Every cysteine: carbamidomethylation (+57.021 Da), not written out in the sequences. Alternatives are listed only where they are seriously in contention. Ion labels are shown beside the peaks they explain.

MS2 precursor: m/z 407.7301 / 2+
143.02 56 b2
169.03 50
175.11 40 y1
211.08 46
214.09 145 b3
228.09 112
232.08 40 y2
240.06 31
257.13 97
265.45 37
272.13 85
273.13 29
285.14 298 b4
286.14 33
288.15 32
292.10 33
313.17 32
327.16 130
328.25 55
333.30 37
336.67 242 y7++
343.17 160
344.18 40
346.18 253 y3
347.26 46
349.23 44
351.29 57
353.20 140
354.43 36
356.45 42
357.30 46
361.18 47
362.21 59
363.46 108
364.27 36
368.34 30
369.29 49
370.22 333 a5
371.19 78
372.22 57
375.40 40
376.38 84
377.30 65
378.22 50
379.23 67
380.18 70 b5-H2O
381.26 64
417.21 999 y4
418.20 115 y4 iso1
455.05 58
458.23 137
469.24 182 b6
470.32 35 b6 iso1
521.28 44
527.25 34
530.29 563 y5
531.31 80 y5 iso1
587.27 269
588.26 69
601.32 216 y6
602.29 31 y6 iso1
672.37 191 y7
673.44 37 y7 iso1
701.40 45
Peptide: AAAALANGR, probability 99%
Error: -0.1 ppm; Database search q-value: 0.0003; Species: Trypanosoma cruzi; Measured neutral mass: 813.446 Da

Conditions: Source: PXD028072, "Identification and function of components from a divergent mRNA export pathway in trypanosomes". This sample is of Trypanosoma cruzi Dm28c origin. The study looks for protein interactors of the mRNA export factors TcSub2 and TceIF4AIII in Trypanosoma cruzi, to find new parts of the trypanosome mRNA maturation and export machinery. Each bait purification is paired with a wild-type control purification. Recorded for this sample: strain: Dm28c; genotype: wild type. Protease for the digest: trypsin. Mass spectrometer: LTQ Orbitrap XL ETD. Fragment tolerance: 0.5 m/z.